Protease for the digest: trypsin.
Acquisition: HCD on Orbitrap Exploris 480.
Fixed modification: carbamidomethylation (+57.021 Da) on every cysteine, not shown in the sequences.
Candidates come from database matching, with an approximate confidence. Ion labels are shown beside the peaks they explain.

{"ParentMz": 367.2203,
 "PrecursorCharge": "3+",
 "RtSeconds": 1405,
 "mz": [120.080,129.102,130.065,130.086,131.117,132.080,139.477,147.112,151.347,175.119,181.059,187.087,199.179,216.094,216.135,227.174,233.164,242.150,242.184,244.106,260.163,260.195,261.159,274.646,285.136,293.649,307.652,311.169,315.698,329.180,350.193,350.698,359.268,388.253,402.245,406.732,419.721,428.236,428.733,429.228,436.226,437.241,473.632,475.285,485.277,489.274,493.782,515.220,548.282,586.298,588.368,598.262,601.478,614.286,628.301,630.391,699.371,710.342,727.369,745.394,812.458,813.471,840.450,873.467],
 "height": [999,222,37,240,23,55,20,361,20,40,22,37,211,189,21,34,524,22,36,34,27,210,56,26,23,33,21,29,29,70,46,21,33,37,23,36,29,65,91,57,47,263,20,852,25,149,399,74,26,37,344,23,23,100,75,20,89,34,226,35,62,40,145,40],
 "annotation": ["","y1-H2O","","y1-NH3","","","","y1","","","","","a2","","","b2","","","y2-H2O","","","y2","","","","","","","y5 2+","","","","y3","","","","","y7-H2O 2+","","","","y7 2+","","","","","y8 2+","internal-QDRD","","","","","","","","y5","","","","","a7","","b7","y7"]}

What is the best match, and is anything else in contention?
LLQDRDVLK, probability 99%